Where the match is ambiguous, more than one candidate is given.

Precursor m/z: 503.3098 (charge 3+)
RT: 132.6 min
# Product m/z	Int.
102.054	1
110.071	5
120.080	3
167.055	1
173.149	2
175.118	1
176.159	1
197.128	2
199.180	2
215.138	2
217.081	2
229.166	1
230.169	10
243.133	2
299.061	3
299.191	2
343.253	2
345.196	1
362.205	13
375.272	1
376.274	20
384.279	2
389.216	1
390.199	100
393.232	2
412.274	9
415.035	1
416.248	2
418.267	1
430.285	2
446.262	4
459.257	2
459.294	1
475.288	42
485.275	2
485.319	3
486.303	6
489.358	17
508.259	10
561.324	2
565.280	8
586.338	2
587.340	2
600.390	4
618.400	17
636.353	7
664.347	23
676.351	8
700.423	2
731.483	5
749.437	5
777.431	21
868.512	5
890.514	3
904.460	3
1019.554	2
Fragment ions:
- 376.27: y1
- 489.36: y2
- 618.40: y3
- 731.48: y4
- 393.23: b1
- 508.26: b2
- 565.28: b3
- 664.35: b4
- 777.43: b5
- 890.51: b6
- 1019.55: b7
- 600.39: y3-H2O
- 636.35: a4
- 749.44: a5
- 102.05: imm E
- 230.17: cleaved tag
Assignment: (tmt)-YN(deam)GVLIELK(tmt)
Assignment confidence: very high, 99%
Next best: none in contention
Chemical formula: C65[13C]8H120N12[15N]2O19
Precursor mass error: +0.8 ppm
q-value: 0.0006
Source protein: Glycine cleavage system P protein (GLDC, A0ABI7X759)
Observed mass: 1506.908 Da

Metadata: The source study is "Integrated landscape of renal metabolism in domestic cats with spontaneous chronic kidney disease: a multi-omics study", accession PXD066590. organism=Felis catus. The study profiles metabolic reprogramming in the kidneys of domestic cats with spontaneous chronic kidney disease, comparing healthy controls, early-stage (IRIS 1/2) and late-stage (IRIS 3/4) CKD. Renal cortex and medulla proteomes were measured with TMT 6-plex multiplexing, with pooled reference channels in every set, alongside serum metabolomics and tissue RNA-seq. Conditions of this sample: material: kidney cortex. Cleavage enzyme: trypsin. Spectra from Orbitrap Fusion Lumos.